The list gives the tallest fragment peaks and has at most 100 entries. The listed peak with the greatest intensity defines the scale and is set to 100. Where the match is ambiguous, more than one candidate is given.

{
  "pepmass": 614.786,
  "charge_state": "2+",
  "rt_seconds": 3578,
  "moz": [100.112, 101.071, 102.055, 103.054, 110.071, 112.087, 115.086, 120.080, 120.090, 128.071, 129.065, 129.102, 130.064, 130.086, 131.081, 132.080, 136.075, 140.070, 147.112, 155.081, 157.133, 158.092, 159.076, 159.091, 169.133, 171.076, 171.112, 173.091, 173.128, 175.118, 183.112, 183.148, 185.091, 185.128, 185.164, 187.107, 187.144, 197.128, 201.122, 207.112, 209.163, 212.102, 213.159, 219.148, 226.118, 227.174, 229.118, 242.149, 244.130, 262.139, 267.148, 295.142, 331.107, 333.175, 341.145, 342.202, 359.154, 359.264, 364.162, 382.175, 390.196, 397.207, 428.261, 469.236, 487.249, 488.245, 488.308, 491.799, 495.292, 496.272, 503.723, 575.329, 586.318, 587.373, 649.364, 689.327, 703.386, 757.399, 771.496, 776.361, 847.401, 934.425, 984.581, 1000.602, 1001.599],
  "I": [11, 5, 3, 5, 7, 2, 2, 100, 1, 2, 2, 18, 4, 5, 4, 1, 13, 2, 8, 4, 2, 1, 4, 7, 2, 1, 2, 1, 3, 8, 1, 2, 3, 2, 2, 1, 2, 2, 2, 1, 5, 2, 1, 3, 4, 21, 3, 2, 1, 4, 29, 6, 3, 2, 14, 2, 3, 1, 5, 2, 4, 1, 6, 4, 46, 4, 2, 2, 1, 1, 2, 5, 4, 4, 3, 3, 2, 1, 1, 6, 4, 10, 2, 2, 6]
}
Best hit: FFSASCVPGADK
Match confidence: 99%
Intensity explained: 62%
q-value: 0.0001
Protein match: Lactotransferrin (LTF, P02788)
Location: 171-182
Species: Homo sapiens
Neutral mass: 1227.557 Da
Order not fixed by the main ion series: none
Annotation: int GA-CO 101.071 | immonium F 120.080 | int GA 129.065 | y1-H2O 129.102 | y1-NH3 130.086 | int SA-CO 131.081 | y1 147.112 | int PG 155.081 | int SA 159.076 | int VP-CO 169.133 | int VP 197.128 | int PGA 226.118 | y2-H2O 244.130 | y2 262.139 | a2 267.148 | b2 295.142 | y3 333.175 | int PGAD 341.145 | b3-H2O 364.162 | b3 382.175 | y4 390.196 | y5-H2O 469.236 | y5 487.249 | y6 586.318 | y7 689.327 | y8 776.361 | y9 847.401 | y10 934.425

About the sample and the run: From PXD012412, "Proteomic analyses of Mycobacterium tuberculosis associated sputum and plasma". Species in the dataset: Mycobacterium tuberculosis and Homo sapiens. Proteins digested by filter-aided sample preparation (FASP) with trypsin; shotgun LC-MS/MS on an Ultimate 3000 nano-LC coupled to a Q Exactive mass spectrometer, data-dependent acquisition. Protein cleavage by trypsin. Fragmentation was carried out by HCD, with Q Exactive as the instrument.